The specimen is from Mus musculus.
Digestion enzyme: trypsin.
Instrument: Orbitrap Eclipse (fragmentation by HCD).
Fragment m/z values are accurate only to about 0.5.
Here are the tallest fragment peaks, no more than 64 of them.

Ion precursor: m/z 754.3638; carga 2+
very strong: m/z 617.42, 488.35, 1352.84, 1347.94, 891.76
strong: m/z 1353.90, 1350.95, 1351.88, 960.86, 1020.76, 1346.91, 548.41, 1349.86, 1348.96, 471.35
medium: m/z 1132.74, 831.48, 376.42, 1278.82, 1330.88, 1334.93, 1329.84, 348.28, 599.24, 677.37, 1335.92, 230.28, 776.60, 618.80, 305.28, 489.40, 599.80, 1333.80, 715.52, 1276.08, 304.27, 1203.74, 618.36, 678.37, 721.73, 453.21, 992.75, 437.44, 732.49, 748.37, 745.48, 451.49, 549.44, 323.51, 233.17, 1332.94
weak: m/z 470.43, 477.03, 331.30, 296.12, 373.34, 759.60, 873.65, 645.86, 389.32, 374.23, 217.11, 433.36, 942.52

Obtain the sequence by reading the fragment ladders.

The precursor's neutral mass is 1506.713 Da, given m/z 754.3638 and charge 2+.

y ladder (C-terminus first), start = water + proton (19.018):
y2 304.27: +285.25 = a gap (could be E + R, or V + W, in either order)
y4 488.35: +184.08 = a gap (could be A + L/I, or P + S, in either order)
y5 617.42: +129.07 = E
y6 732.49: +115.07 = D
y7 831.48: +98.99 = V
y8 960.86: +129.38 = E
y10 1132.74: +171.88 = a gap (could be A + T, or D + G, in either order)
End of the y ladder to MH+: 374.98 = A with the terminal +304.21

Reading the b ions from the N-terminus, with a proton (1.007) as the start:
b1 376.42: +375.41 = A with the terminal +304.21
b2 433.36: +56.94 = G
b3 548.41: +115.05 = D
b4 677.37: +128.96 = E
b5 776.60: +99.23 = V
b6 891.76: +115.16 = D
b7 1020.76: +129.00 = E
b ion 1333.80: +313.04 = an unassigned stretch
Gap from the last b ion to MH+ - H2O: 155.91 = R

Joining the ladders at b 1333.80 and y 304.27: 129.34 = E

These singly charged ions give only part of the sequence: (+304.21)-AGDEVDE{184.08}ER.

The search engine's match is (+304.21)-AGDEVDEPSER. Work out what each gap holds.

- PS: calculated 184.085, observed 184.08
Total: 1506.712 Da calculated, 1506.713 Da from the precursor.

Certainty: 0.99
Identified fragments: {"y2 +ER": 304.27, "y4 +PS": 488.35, "y5 +E": 617.42, "y6 +D": 732.49, "y7 +V": 831.48, "y8 +E": 960.86, "y10 +GD": 1132.74, "b1 +(+304.21)-A": 376.42, "b2 +G": 433.36, "b3 +D": 548.41, "b4 +E": 677.37, "b5 +V": 776.60, "b6 +D": 891.76, "b7 +E": 1020.76, "b10 +PSE": 1333.80, "y3-H2O": 373.34, "y4-H2O": 470.43, "y4-NH3": 471.35, "y6-NH3": 715.52, "y8-H2O": 942.52, "b6-H2O": 873.65, "a1": 348.28, "p-H2O²⁺": 745.48, "y4 isotope": 489.40, "b3 isotope": 549.44, "y5 isotope": 618.36}